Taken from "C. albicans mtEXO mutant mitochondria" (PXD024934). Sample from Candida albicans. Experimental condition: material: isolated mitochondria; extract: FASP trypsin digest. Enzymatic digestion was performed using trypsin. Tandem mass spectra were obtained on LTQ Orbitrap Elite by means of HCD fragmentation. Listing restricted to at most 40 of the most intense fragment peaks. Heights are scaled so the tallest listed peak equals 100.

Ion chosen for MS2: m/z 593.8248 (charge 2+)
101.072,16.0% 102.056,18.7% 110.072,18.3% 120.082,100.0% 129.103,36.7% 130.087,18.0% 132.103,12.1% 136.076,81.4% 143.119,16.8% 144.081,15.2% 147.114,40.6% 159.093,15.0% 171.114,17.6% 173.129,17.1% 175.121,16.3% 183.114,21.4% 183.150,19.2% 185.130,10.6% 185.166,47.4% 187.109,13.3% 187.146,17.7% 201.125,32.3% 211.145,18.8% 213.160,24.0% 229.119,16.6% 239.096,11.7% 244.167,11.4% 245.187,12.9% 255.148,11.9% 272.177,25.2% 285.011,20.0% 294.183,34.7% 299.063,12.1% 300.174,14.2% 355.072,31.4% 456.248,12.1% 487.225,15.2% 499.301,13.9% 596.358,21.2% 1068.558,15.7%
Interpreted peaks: 132.103 -> y1 +I, 245.187 -> y2 +L, 213.160 -> b2 +IV, 456.248 -> b4 +EN, 185.166 -> a2, 102.056 -> immonium E
Top candidate: IVENPLEM[Oxidation]LI
Confidence: good
Modifications: oxidation on M8
Precursor mass error: +3.0 ppm
Backbone bonds with an ion: 4 of 9
Taxon: Candida albicans